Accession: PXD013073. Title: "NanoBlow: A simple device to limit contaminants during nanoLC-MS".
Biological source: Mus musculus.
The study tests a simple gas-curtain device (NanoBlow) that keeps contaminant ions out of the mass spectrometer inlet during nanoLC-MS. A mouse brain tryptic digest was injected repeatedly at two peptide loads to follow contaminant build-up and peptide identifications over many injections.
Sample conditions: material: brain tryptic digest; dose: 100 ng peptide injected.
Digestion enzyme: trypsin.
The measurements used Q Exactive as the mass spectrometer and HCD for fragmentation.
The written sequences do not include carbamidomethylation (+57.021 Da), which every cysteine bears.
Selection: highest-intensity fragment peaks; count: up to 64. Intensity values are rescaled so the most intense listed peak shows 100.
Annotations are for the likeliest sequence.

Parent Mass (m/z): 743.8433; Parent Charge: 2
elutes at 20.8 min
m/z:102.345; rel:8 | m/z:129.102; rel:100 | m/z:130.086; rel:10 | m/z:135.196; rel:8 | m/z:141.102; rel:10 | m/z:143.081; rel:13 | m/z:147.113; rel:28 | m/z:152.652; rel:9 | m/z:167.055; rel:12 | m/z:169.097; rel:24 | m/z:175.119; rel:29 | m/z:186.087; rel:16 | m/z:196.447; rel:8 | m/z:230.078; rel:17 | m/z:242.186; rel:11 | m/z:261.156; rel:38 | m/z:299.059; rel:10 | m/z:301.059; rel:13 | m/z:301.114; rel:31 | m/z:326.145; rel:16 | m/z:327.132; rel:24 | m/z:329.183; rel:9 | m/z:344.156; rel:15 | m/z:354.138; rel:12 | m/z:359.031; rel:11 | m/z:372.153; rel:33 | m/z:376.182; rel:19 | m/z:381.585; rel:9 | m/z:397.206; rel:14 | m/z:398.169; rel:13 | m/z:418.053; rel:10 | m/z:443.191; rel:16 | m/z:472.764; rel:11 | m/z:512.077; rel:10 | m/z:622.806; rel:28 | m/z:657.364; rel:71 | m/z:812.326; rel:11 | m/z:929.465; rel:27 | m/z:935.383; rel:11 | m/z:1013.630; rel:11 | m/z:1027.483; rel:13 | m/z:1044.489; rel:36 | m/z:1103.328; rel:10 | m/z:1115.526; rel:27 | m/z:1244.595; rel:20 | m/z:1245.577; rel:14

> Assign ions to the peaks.
  129.102 y1-H2O+
  130.086 y1-NH3+
  141.102 internal PA-CO
  143.081 internal AA
  147.113 y1+
  169.097 internal PA
  186.087 b3+
  230.078 internal DN
  261.156 y2+
  301.114 b4+
  344.156 a5+
  354.138 b5-H2O+
  372.153 b5+
  376.182 y3+
  397.206 internal PALD
  443.191 b6+
  657.364 y6+
  812.326 b10-H2O+
  929.465 y9+
  1027.483 y10-NH3+
  1044.489 y10+
  1115.526 y11+

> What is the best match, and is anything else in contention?
AGGDAADGSQPALDNK (confident, 99%)

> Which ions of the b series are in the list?
b3, b4, b5 and b6.

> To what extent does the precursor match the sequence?
Taking 743.8421 as the calculated m/z, the error equals +1.7 ppm.

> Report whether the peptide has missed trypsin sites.
Count: 0.

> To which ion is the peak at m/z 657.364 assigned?
m/z 657.364 is assigned as y6+, that is, the last 6 residues (PALDNK), charge 1+.